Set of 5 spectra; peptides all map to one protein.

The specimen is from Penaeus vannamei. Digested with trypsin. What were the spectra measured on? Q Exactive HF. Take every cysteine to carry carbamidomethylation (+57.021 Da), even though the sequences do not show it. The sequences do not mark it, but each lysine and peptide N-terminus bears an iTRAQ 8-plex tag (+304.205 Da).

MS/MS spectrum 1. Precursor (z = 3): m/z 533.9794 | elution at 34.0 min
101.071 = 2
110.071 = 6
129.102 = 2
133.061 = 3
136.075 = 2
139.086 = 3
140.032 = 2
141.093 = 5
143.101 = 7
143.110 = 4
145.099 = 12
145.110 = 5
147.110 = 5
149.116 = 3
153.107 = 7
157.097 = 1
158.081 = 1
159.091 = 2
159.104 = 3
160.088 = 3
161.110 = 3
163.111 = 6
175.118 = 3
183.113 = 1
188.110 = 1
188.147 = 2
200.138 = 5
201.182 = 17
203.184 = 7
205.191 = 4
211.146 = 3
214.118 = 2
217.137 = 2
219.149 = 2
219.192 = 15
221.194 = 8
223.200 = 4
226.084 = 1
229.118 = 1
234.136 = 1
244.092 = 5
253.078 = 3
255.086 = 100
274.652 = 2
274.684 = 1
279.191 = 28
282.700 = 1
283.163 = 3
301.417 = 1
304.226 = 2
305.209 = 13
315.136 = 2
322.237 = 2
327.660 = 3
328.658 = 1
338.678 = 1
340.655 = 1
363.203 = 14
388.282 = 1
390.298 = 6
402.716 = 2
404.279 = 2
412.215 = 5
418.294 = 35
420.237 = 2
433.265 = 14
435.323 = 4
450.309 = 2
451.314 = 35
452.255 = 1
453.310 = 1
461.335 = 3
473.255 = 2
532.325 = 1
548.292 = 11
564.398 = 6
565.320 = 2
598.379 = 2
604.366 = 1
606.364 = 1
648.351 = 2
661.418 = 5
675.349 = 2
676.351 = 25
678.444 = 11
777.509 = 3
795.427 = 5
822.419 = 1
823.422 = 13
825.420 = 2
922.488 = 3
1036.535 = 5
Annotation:
mz,ion
451.31,y1+
676.35,b3+
433.27,b1+
823.42,b4+
305.21,whole tag
678.44,y3+
548.29,b2+
564.40,y2+
1036.54,b6+
661.42,y3-NH3+
795.43,a4+
922.49,b5+
777.51,y4+
648.35,a3+
101.07,immonium Q
282.70,y2++
Peptide: QDQFVNIK - high

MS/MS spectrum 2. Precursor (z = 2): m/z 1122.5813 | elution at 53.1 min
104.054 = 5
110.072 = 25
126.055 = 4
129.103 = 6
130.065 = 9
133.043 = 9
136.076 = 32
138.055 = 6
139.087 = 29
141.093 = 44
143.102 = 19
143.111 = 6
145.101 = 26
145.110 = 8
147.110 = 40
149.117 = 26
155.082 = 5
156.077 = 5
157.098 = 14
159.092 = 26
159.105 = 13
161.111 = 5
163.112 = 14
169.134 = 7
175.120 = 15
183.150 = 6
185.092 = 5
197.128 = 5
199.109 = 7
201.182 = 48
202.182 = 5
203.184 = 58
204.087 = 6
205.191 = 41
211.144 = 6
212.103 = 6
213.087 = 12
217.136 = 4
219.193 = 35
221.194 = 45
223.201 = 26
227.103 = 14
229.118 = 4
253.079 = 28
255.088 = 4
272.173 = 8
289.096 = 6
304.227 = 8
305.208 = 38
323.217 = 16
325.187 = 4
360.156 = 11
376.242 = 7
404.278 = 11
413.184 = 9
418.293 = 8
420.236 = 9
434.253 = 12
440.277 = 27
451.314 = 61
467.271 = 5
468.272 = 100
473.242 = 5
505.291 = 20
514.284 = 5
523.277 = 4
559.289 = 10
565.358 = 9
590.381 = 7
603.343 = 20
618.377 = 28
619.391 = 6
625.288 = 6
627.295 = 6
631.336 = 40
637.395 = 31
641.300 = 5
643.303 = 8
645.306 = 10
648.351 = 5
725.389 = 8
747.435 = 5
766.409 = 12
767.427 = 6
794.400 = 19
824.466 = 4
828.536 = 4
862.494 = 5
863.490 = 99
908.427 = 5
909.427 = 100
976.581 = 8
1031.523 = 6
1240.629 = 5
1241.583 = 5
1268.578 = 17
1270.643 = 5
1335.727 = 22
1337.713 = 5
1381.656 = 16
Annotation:
mz,ion
468.27,b1+
909.43,b4+
863.49,y4+
451.31,y1+
631.34,b2+
136.08,immonium Y
637.40,y2+
440.28,a1+
159.09,immonium W
1335.73,y8+
603.34,a2+
794.40,b3+
1268.58,b7+
1381.66,b8+
766.41,a3+
360.16,internal PDF
976.58,y5+
Peptide: YYYDPDFIPEWK - high

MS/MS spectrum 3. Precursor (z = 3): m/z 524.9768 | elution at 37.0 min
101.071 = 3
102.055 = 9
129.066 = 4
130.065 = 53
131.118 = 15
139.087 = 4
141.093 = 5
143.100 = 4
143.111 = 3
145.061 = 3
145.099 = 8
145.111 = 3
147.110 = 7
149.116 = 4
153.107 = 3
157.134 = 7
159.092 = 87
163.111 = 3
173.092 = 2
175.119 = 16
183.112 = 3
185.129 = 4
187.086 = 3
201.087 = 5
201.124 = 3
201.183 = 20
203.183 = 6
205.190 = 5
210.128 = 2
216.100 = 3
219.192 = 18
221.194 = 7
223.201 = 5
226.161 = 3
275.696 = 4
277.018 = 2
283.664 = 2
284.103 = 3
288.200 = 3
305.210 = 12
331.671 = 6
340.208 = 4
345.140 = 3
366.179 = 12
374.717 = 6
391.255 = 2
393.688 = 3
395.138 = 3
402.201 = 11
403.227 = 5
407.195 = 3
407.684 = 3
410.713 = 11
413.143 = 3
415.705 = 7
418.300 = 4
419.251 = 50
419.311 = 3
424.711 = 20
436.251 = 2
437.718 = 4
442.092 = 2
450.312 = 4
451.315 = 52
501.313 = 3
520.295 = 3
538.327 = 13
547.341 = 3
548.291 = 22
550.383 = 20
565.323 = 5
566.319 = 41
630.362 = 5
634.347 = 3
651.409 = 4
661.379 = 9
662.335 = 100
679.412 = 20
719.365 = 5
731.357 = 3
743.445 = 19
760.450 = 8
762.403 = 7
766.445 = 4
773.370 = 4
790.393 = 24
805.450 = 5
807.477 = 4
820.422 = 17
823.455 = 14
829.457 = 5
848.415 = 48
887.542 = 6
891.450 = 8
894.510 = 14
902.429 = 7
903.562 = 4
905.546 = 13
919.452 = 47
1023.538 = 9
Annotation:
mz,ion
451.32,y1+
419.25,b1+
566.32,b2+
679.41,b3+
550.38,y2+
823.46,b5+
894.51,b6+
538.33,a2+
305.21,whole tag
1023.54,b7+
102.06,immonium E
805.45,b5-H2O+
651.41,a3+
807.48,y5+
275.70,y2++
766.45,b4+
226.16,y1++
345.14,internal SGAE
391.26,a1+
Peptide: NFLSGAEVK - high

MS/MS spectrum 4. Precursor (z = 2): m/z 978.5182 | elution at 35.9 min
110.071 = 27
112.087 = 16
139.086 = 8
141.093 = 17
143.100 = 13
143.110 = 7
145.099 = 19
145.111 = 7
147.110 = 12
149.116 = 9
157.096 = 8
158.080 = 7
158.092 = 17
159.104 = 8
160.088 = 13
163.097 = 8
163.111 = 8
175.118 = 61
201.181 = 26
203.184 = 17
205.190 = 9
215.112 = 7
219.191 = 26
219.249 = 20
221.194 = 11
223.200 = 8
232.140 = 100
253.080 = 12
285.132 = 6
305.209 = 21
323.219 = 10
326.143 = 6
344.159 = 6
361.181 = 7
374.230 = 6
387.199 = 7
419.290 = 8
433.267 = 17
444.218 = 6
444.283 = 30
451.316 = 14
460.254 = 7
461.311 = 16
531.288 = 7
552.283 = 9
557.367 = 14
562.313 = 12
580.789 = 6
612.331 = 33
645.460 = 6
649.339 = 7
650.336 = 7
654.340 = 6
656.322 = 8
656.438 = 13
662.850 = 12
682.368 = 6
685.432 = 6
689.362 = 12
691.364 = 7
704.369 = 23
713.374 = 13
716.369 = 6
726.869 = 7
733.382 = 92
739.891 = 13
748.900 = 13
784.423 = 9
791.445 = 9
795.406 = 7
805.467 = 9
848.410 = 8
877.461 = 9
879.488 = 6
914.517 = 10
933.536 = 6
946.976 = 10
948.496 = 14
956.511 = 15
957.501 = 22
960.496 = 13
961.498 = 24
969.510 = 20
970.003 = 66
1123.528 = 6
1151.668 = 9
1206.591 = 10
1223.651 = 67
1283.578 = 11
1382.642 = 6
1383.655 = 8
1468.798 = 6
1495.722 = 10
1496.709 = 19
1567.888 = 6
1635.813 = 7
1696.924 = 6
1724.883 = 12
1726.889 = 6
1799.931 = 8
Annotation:
mz,ion
232.14,y2+
733.38,y7+
1223.65,b7+
970.00,precursor-NH3++
175.12,y1+
612.33,b7++
704.37,b9-H2O++
969.51,precursor-H2O++
158.09,y1-NH3+
112.09,immonium R-NH3
461.31,b1+
557.37,b2-NH3+
713.37,b9++
748.90,b10++
656.44,b3-NH3+
739.89,b10-H2O++
662.85,b8++
1724.88,b12+
1283.58,y11+
1495.72,y13+
848.41,y8+
1383.66,y12+ 13C
215.11,y2-NH3+
531.29,y5+
460.25,y4+
361.18,y3+
1382.64,y12+
654.34,b8-NH3++
344.16,y3-NH3+
1123.53,y10+
645.46,a3+
716.37,y7-NH3+
Peptide: RLVCQFDTTAVEGR - high

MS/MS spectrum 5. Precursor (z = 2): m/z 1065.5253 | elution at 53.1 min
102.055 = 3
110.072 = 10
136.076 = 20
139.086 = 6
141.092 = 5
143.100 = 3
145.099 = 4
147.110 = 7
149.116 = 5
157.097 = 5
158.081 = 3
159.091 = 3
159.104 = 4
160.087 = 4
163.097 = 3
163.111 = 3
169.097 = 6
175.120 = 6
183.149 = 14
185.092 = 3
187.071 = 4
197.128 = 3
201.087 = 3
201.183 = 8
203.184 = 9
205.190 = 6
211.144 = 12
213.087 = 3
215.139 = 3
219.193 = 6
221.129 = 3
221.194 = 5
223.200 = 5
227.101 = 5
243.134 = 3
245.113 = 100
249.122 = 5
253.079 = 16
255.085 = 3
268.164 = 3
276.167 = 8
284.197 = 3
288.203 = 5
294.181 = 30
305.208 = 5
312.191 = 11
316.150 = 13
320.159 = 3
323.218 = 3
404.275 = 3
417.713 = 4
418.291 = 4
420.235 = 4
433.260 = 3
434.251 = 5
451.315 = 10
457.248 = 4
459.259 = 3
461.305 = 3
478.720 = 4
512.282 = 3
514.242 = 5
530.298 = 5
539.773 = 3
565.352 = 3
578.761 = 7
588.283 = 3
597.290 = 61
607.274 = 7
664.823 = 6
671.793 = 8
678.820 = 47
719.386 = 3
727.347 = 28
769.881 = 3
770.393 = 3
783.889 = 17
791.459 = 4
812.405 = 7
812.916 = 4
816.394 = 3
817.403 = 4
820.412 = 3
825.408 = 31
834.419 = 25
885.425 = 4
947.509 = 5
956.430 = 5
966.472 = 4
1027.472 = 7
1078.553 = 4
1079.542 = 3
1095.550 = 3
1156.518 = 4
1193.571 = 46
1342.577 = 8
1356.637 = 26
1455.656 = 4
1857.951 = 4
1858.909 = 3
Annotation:
mz,ion
245.11,y2+
597.29,b7++
678.82,b8++
1193.57,b7+
825.41,b11-H2O++
294.18,internal PLT-H2O
727.35,b9++
1356.64,b8+
834.42,b4+
136.08,immonium Y
783.89,b10++
183.15,internal PL-CO
316.15,y3+
211.14,internal PL
312.19,internal PLT
169.10,internal AP
530.30,internal PLTFA
249.12,internal TF
227.10,y2-H2O+
947.51,b5+
1078.55,b6+
817.40,b4-NH3+
459.26,internal PLTF
719.39,b3+
221.13,internal TF-CO
215.14,internal LT
102.06,immonium E
588.28,b7-H2O++
320.16,internal TFA
461.31,b1+
197.13,internal LT-H2O
Peptide: REEDLMDYPLTFAPE - high

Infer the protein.
Protein mesh (C7M84_003489, A0A423TMW9).

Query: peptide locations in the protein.
REEDLMDYPLTFAPE (214-228), RLVCQFDTTAVEGR (250-263), YYYDPDFIPEWK (827-838), QDQFVNIK (884-891), NFLSGAEVK (916-924).

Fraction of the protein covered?
They account for 58 of the protein's 1055 residues (5%).